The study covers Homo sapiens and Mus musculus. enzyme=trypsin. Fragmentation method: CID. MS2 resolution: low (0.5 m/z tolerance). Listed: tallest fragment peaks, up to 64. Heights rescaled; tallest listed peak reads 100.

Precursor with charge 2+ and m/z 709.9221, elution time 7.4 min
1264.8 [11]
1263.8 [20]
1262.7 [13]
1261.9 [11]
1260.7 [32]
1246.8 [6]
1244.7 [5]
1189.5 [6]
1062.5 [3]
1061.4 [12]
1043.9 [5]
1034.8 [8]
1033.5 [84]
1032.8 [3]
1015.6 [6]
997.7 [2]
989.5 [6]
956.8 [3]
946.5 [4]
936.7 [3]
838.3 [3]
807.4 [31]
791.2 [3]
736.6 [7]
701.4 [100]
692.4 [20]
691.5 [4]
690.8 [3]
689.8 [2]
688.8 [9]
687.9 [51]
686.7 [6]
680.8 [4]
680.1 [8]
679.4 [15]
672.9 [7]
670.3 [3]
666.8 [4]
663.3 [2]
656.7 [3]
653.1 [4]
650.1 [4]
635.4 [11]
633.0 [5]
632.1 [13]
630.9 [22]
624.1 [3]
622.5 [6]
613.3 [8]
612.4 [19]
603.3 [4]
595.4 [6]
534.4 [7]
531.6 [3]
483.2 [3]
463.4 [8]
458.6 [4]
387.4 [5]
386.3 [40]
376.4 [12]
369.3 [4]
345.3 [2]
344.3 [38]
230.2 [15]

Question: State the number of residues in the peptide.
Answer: Peptide length = 9 residues.

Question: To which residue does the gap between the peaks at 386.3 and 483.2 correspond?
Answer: The separation is 96.9, consistent with proline (P) at residue mass 97.1.

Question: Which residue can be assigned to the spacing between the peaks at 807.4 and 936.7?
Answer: The residue mass of glutamate (E) is 129.0, which matches the gap of 129.3.

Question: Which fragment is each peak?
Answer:
376.4 y1
463.4 y2
534.4 y3
635.4 y4
736.6 y5
807.4 y6
936.7 y7
1033.5 y8
386.3 b1
483.2 b2
612.4 b3
595.4 b3-NH3
701.4 precursor-H2O²⁺
387.4 b1+i
613.3 b3+i

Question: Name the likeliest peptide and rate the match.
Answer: [TMT6plex]-RPEATTASK[TMT6plex]
Conf.: very high
Could also be: none